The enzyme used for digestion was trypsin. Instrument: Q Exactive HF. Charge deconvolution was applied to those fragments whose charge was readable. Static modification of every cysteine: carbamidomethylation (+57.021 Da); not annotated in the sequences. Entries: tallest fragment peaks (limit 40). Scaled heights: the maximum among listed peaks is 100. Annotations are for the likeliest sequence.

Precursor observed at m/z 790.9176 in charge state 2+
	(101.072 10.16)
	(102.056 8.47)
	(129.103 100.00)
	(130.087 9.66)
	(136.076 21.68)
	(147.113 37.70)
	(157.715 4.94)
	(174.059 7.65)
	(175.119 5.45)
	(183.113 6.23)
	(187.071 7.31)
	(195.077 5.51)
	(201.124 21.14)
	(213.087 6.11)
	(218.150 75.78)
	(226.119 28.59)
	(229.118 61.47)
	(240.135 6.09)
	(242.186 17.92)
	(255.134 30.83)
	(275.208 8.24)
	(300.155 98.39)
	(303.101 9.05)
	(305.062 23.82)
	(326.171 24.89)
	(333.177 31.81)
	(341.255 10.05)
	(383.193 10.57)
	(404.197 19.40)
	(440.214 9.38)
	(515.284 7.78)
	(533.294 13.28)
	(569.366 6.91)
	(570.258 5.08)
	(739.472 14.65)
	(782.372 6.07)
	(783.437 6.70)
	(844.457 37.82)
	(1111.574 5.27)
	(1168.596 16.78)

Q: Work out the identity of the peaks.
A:
| m/z | ion |
|---|---|
| 147.113 | y1 |
| 218.150 | y2 |
| 333.177 | y3 |
| 533.294 | y5 |
| 783.437 | y7 |
| 1111.574 | y10 |
| 1168.596 | y11 |
| 229.118 | b2 |
| 300.155 | b3 |
| 129.103 | y1-H2O |
| 130.087 | y1-NH3 |
| 515.284 | y5-H2O |
| 201.124 | a2 |
| 187.071 | int(DA) |
| 101.072 | imm Q |
| 102.056 | imm E |

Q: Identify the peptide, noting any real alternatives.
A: LDALGAEQHLTVDAK (prob. 99%)

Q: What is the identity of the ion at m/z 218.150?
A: The peak at m/z 218.150 is the ion y2, which here means the last 2 residues (AK), charge 1+.

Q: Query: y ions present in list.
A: y1, y2, y3, y5, y7, y10 and y11.

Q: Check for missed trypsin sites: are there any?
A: It has none.

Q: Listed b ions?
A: b2 and b3.